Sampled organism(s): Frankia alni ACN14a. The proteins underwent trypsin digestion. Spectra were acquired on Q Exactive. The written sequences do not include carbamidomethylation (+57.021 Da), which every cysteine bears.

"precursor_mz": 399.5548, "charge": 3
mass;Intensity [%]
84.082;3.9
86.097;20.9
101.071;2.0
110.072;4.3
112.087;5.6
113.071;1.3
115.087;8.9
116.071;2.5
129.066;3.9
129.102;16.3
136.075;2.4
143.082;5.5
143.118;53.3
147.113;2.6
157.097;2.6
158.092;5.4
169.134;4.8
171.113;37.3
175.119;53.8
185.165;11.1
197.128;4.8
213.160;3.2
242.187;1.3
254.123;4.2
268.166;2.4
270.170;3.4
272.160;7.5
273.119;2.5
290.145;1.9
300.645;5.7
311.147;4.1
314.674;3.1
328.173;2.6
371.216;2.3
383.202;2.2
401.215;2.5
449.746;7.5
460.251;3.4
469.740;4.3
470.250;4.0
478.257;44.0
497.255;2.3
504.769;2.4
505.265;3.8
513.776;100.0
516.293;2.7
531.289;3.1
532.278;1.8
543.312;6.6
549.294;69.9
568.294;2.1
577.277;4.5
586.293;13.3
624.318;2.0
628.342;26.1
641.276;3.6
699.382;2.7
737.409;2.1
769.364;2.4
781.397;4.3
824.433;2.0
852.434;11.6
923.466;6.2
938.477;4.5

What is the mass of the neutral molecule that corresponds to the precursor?
Subtract 1.00728 from the m/z and multiply the result by 3: 1195.643 Da.

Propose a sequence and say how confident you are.
VAAGGGRPAGLDR [0.99]

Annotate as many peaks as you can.
86.097 is immonium L/I, 101.071 is AG-CO internal, 112.087 is immonium R-NH3, 115.087 is AA-CO internal, 129.066 is AG internal, 143.082 is AA internal, 143.118 is a2, 158.092 is y1-NH3, 171.113 is b2, 175.119 is y1, 273.119 is y2-NH3, 290.145 is y2, 314.674 is y6++, 328.173 is GGGR internal, 449.746 is y9++, 460.251 is y4, 469.740 is y10-NH3++, 478.257 is y10++, 504.769 is y11-H2O++, 505.265 is y11-NH3++, 513.776 is y11++, 531.289 is y5, 549.294 is y12++, 628.342 is y6, 737.409 is b9, 824.433 is y8-NH3, 938.477 is y10-NH3

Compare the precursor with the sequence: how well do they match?
The theoretical value, m/z 399.5547, yields a relative error of +0.3 ppm.

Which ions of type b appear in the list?
b2 and b9.

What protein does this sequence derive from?
Aldehyde dehydrogenase (FRAAL5273, Q0RF45), residues 370 to 382.

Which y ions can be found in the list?
y1, y2, y4, y5, y6, y9, y10, y11 and y12.